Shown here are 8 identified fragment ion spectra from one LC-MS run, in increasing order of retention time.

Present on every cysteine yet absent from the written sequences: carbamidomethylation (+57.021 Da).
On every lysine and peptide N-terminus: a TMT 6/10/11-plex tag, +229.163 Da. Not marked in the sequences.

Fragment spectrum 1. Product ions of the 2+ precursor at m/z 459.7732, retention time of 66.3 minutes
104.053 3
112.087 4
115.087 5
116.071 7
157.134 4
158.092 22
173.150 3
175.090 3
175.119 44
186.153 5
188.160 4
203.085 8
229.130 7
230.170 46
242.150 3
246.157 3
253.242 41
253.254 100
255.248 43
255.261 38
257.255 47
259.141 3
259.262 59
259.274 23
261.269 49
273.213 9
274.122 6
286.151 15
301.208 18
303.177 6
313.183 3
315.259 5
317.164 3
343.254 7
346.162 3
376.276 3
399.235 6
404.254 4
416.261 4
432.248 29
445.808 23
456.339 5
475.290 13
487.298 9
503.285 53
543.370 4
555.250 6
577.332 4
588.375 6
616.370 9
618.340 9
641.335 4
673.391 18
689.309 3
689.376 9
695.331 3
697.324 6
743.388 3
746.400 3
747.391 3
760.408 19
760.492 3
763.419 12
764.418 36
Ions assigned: imm M (104.053), imm R-17 (112.087), y1-17 (158.092), y1 (175.119), y2-17 (229.130), intact tag (230.170), internal AIG (242.150), y2 (246.157), a1 (273.213), y3-17 (286.151), b1 (301.208), y3 (303.177), y4-17 (399.235), a2 (404.254), y4 (416.261), b2 (432.248), a3 (475.290), y5 (487.298), b3 (503.285), a4 (588.375), b4 (616.370), y6 (618.340), b5 (673.391)
Rank 1: AMAIGAR, 99%
Elemental formula: C36[13C]4H72N11[15N]O10S | Calculated monoisotopic mass: 917.5320 Da | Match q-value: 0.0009 | Precursor neutral mass: 917.532 Da | Residues the ladder does not order: none

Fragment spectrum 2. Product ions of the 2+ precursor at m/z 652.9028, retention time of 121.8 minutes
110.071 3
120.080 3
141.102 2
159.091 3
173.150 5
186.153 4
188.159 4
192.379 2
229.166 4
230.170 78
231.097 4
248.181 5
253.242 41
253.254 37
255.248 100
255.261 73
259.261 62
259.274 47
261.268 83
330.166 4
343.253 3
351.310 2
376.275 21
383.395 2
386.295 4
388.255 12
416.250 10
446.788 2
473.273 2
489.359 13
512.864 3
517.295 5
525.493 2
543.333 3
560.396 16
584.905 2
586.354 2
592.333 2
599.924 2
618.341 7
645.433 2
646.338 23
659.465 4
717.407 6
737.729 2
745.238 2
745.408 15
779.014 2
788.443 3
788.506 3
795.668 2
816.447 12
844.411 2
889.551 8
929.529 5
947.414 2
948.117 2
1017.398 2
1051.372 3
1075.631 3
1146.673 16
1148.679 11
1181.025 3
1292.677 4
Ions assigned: imm W (159.091), intact tag (230.170), y1 (376.275), a1 (388.255), b1 (416.250), y2 (489.359), b2 (517.295), y3 (560.396), a3 (618.341), b3 (646.338), y4 (659.465), b4 (745.408), y5 (788.506), b5 (816.447), y6 (889.551), b6 (929.529)
Rank 1: WTEVALK, 99%
Elemental formula: C56[13C]8H103N11[15N]2O15 | Calculated monoisotopic mass: 1303.7906 Da | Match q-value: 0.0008 | Precursor neutral mass: 1303.791 Da | Residues the ladder does not order: none

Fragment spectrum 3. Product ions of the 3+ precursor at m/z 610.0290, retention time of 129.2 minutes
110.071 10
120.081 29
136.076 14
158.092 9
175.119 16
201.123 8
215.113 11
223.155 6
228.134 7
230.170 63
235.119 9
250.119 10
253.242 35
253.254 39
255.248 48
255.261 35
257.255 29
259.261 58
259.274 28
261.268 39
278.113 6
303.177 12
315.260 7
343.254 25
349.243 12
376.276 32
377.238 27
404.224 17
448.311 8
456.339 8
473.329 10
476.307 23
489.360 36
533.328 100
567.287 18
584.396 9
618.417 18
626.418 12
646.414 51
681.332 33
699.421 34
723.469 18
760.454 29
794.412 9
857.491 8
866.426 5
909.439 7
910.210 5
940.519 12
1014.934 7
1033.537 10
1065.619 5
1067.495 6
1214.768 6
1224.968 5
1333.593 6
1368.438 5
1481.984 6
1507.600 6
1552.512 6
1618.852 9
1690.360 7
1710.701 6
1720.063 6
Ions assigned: imm H (110.071), imm F (120.081), intact tag (230.170), a1 (315.260), b1 (343.254), y1 (376.276), b2 (456.339), y2 (489.360), b3 (584.396), y3 (626.418), b4 (699.421), y4 (723.469), b6 (857.491)
Rank 1: LLQDASTFPHLK, 99%
Elemental formula: C79[13C]8H140N18[15N]2O22 | Calculated monoisotopic mass: 1827.0660 Da | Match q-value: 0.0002 | Precursor neutral mass: 1827.065 Da | Residues the ladder does not order: A5-S6, T7-F8
Likely also present: FVGINASDINYTAGR, charge 3, m/z 609.66; its peaks: y1 (175.119), y3 (303.177), y4 (404.224), b2 (476.307), b3 (533.328), y5 (567.287), b4 (646.414), y6 (681.332), b5 (760.454), y7 (794.412), y8 (909.439)

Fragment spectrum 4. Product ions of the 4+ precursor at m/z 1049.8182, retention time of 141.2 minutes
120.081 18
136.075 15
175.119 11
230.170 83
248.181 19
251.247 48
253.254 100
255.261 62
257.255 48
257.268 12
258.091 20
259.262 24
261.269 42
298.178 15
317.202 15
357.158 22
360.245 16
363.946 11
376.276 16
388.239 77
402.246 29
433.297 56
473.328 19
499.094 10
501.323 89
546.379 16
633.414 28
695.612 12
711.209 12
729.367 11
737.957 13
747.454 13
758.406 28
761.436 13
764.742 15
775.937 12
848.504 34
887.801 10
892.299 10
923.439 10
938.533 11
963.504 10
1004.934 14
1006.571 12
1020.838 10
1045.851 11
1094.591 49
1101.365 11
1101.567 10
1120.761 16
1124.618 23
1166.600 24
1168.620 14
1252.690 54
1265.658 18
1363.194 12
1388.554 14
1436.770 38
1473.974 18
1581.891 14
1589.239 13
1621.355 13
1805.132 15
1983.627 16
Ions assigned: imm F (120.081), y1 (175.119), intact tag (230.170), b1 (317.202), internal PCV (357.158), a2 (360.245), b2 (388.239), y3 (402.246), a3 (473.328), b3 (501.323), b5 (758.406), b7-18 (938.533), y10 (1094.591), b9 (1168.620)
Rank 1: SAIPCVVPDPENKPTSFDQFGKPGVINPDVQR, 90%
Elemental formula: C179[13C]12H302N45[15N]3O55S | Calculated monoisotopic mass: 4195.2344 Da | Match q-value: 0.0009 | Precursor neutral mass: 4195.244 Da | Residues the ladder does not order: P4-C5, V6-D9, P10-K22, P23-D29, V30-Q31

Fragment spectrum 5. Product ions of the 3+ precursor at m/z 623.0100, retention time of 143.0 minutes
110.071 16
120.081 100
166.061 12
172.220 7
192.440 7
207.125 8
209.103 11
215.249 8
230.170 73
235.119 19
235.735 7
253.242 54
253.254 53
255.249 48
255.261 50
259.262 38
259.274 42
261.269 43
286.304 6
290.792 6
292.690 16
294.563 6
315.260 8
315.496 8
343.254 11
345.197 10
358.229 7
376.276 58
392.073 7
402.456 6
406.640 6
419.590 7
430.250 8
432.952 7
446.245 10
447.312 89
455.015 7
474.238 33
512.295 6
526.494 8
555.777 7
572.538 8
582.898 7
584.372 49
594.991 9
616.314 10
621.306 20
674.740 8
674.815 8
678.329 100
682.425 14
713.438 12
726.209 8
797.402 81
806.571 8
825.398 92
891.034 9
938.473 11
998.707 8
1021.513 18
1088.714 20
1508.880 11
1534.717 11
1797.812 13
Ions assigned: imm H (110.071), imm F (120.081), internal PH-28 (207.125), internal HA (209.103), intact tag (230.170), internal PH (235.119), y3^2 (292.690), b1 (345.197), y1 (376.276), a2 (446.245), y2 (447.312), b2 (474.238), y3 (584.372), b3 (621.306), b4 (678.329), a5 (797.402), b5 (825.398), b6 (938.473), b7-18 (1021.513)
Rank 1: DEFGFLTFPHAK, 99%
Elemental formula: C84[13C]8H133N17[15N]2O22 | Calculated monoisotopic mass: 1866.0082 Da | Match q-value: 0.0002 | Precursor neutral mass: 1866.008 Da | Residues the ladder does not order: T7-P9

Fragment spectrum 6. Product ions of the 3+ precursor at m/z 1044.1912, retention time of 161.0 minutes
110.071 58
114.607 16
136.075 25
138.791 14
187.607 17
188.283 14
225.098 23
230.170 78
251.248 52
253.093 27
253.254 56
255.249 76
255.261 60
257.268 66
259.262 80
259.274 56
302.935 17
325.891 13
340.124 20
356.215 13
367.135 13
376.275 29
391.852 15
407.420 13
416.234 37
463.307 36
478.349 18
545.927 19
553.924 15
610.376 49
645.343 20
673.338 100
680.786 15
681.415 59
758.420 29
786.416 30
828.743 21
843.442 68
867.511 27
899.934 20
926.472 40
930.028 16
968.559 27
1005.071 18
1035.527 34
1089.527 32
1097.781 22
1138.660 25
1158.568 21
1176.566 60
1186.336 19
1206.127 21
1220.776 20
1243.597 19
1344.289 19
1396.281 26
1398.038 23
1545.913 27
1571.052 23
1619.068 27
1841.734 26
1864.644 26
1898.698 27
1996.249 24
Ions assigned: imm H (110.071), imm Y (136.075), intact tag (230.170), internal SHD (340.124), internal HDN (367.135), y1 (376.275), b2 (416.234), y2 (463.307), y3 (610.376), a4 (645.343), b4 (673.338), y4 (681.415), a5 (758.420), b5 (786.416), b6 (843.442), y6 (867.511), b7-64 (926.472), y7 (968.559), y9 (1138.660), b9-64 (1176.566)
Rank 1: ADQEIGM[+15.9949]YSHDNIICGITSVAFSK, 90%
Elemental formula: C130[13C]8H218N32[15N]2O44S2 | Calculated monoisotopic mass: 3129.5517 Da | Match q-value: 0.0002 | Precursor neutral mass: 3129.552 Da | Residues the ladder does not order: A1-D2, Q3-E4, M7-C15, G16-I17, S19-V20

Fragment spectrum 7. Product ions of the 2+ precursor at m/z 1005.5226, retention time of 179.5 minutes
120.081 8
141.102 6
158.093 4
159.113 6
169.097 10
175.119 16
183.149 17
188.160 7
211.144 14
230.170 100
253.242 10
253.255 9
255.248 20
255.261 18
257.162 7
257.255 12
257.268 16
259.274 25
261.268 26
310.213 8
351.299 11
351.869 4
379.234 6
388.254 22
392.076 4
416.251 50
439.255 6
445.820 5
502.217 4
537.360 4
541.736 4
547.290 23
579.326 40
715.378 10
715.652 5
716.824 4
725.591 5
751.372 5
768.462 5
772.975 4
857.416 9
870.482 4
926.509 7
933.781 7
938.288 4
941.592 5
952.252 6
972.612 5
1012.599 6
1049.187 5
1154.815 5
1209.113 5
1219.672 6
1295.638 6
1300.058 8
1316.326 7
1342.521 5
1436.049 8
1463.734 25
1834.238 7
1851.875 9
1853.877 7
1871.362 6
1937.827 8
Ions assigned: imm F (120.081), y1-17 (158.093), y1 (175.119), intact tag (230.170), y2-17 (257.162), internal PIV (310.213), internal PAPI (379.234), a1 (388.254), b1 (416.251), internal PIVE (439.255), b2 (547.290), y5 (579.326), b4 (715.378), y7 (857.416)
Rank 1: WMPAPIVEYDAFSVR, 90%
Elemental formula: C92[13C]4H141N20[15N]O24S | Calculated monoisotopic mass: 2009.0284 Da | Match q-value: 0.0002 | Precursor neutral mass: 2009.031 Da | Residues the ladder does not order: P3-A4, P5-E8, Y9-D10, A11-V14

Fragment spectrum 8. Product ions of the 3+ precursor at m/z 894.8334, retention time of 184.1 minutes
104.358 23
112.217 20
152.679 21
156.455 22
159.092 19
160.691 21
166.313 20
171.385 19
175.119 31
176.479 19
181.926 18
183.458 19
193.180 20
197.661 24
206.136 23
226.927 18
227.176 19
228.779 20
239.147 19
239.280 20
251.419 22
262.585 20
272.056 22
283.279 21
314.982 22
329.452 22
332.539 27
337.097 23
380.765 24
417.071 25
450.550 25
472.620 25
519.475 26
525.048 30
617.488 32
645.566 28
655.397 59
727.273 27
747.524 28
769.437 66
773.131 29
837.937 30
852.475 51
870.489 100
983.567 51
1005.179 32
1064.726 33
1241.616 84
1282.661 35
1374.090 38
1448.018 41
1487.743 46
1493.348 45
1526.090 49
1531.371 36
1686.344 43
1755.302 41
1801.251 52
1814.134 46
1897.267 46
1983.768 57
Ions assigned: imm W (159.092), y1 (175.119), b5 (655.397), b6 (769.437), b7-18 (852.475), b7 (870.489), b8 (983.567), y10 (1241.616), y12 (1487.743)
Rank 1: GGTPINTIIVFVPQQEAWVVER, 90%
Elemental formula: C121[13C]4H197N30[15N]O34 | Calculated monoisotopic mass: 2681.4744 Da | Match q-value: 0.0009 | Precursor neutral mass: 2681.478 Da | Residues the ladder does not order: G1-I5, I9-V10, F11-V12, P13-E21

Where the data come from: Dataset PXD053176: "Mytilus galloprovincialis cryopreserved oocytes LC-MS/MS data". Organism of origin: Mytilus galloprovincialis. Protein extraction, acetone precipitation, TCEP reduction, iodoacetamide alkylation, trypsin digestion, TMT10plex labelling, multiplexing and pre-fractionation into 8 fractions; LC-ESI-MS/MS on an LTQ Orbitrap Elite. Recorded for this sample: material: oocytes; multiplexed conditions: seawater control, DMSO 1.5 M, ethylene glycol 1.5 M, each cryoprotectant with flash freezing or monitored slow freezing; fraction: 6. Digested with trypsin. The spectra were recorded on LTQ Orbitrap Elite.